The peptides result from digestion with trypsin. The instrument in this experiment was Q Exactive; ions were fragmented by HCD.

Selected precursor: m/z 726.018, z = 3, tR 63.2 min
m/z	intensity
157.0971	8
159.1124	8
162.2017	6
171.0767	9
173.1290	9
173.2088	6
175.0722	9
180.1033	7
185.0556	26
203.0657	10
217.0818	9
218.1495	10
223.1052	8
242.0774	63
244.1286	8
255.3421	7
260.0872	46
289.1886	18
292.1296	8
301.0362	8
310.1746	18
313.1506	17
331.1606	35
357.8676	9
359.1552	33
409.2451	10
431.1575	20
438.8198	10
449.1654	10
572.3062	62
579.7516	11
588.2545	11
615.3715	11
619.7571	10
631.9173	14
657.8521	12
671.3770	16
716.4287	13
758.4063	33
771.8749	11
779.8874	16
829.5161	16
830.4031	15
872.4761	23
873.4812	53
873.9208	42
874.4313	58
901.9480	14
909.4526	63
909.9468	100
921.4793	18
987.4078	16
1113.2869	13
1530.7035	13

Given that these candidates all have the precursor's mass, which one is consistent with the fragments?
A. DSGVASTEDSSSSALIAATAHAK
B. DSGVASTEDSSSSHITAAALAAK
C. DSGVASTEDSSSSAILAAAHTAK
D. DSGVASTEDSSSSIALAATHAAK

DSGVASTEDSSSSHITAAALAAK (B). The counts of b and y ions that match are 9 for A, 12 for B, 9 for C and 10 for D.

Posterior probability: 99%
Peak assignments: y(19)++ isotope 909.9468, b(3)-H2O 242.0774, y(19)++ 909.4526, b(3) 260.0872, y(18)++ 873.9208, a(4) 331.1606, b(4) 359.1552, b(2)-H2O 185.0556, y(3) 289.1886, y(16)++ 779.8874, y(9) 829.5161, y(17)++ 830.4031, y(8) 716.4287, y(14)++ 657.8521, y(2) 218.1495, b(2) 203.0657, a(2) 175.0722, SGV internal 244.1286